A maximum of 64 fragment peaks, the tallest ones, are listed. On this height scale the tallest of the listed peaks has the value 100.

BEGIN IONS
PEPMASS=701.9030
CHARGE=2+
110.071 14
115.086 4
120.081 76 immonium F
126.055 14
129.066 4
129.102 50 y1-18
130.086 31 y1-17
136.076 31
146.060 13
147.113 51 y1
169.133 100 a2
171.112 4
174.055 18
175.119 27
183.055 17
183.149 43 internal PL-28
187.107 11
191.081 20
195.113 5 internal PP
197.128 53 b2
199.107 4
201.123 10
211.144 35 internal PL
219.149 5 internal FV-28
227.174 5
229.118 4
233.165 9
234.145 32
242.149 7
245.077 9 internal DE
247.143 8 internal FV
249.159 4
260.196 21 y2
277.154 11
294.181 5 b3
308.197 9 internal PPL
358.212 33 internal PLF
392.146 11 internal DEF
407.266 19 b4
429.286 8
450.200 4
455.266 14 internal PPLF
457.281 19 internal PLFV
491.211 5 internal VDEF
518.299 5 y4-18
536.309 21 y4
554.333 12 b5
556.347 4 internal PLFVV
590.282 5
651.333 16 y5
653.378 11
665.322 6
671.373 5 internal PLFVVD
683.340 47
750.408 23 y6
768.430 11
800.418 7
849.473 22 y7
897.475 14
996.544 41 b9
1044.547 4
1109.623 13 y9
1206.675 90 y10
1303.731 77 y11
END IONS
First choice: VPPLFVVDEFLK
Posterior probability: 99%
Modifications: none; Formula: C70H107N13O17; Calculated mass: 1401.7908 Da; Error: +0.5 ppm; Bonds covered: 11 of 11; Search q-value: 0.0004; Order not fixed by the main ion series: none

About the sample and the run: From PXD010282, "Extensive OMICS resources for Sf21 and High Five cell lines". The study covers Spodoptera frugiperda and Trichoplusia ni. Sample conditions: strain: Sf21; material: cells; extract: tryptic peptides, high pH reversed-phase prefractionated; method: MaxQuant Andromeda peak list, HCD FTMS. Digestion protease: trypsin. Note that fragments of known charge are reported as if singly charged.